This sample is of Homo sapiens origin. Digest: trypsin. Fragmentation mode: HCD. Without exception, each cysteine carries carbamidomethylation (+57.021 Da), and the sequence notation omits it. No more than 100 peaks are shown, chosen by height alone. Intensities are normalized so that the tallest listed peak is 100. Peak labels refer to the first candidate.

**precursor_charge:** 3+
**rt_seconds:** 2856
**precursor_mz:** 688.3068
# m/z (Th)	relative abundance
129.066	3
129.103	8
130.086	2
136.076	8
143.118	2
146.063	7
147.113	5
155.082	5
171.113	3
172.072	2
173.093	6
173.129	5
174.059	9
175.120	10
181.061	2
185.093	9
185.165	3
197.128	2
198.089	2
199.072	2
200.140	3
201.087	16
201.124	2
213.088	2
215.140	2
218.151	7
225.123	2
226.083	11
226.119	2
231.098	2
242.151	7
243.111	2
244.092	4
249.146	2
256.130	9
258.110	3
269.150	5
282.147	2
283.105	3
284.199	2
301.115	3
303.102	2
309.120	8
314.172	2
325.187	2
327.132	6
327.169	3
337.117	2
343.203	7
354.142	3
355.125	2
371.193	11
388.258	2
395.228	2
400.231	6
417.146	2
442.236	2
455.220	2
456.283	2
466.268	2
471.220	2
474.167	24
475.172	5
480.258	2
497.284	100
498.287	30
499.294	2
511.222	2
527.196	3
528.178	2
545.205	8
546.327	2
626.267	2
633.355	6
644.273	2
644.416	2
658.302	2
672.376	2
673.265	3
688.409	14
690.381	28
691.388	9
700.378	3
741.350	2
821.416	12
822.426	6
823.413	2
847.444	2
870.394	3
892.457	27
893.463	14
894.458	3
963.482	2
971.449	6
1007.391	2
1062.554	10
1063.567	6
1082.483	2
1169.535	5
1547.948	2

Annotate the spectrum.
- 136.076: imm Y
- 146.063: a_1
- 174.059: b_1
- 175.120: y_1
- 226.119: int. GPA
- 243.111: int. NGA
- 249.146: y_5^2+
- 283.105: int. ENG-H2O
- 301.115: int. ENG
- 303.102: b_2
- 400.231: y_4
- 417.146: b_3
- 474.167: b_4
- 475.172: int. TEED
- 480.258: y_5-NH3
- 497.284: y_5
- 498.287: y_5 isotope
- 499.294: y_5 2nd isotope
- 527.196: b_5-H2O
- 528.178: b_5-NH3
- 545.205: b_5
- 626.267: b_6-H2O
- 644.273: b_6
- 673.265: int. PTTEED
- 741.350: y_7
- 870.394: y_8
- 971.449: y_9
- 1169.535: y_11

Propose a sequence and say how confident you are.
(ac)-MENGAVYSPTTEEDPGPAR
Certainty: 0.99

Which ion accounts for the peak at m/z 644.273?
You are looking at b_6 at m/z 644.273, which corresponds to the first 6 residues (MENGAV), charge 1+.

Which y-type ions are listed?
y1, y4, y5, y7, y8, y9 and y11.

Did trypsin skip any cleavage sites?
The peptide contains none.